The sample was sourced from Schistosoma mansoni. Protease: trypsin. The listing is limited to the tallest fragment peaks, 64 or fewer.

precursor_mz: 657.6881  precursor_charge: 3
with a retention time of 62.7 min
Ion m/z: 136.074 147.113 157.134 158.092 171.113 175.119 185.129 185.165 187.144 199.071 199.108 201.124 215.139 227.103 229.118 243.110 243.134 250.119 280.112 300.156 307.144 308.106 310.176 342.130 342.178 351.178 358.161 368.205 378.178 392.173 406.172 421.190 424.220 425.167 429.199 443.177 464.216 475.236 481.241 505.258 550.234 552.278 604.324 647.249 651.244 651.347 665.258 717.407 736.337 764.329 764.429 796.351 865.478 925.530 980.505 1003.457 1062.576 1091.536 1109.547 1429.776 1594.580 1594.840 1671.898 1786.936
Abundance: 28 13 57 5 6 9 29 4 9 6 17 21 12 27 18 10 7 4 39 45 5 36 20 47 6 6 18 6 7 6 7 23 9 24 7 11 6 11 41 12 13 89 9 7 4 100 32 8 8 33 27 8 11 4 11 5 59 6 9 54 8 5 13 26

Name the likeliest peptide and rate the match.
ALDLEPNRPFTLVLC[Carbamidomethyl]GR
Confidence: high, 99%

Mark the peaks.
mz,ion
175.119,y1
392.173,y3
505.258,y4
604.324,y5
717.407,y6
1062.576,y9
1429.776,y12
1671.898,y14
1786.936,y15
185.129,b2
300.156,b3
158.092,y1-NH3
157.134,a2
358.161,internal DLE
368.205,internal PNR
Another precursor seems to contribute: C[Carbamidomethyl]FLEDVPEDTLVAGNYK, 3+, precursor 657.31. Ions: y1 147.113, b2 308.106, y2 310.176, b3 421.190, y3 424.220, y4 481.241, b4 550.234, y5 552.278, y6 651.347, b5 665.258, b6 764.329, y7 764.429, y8 865.478, y9 980.505, y10 1109.547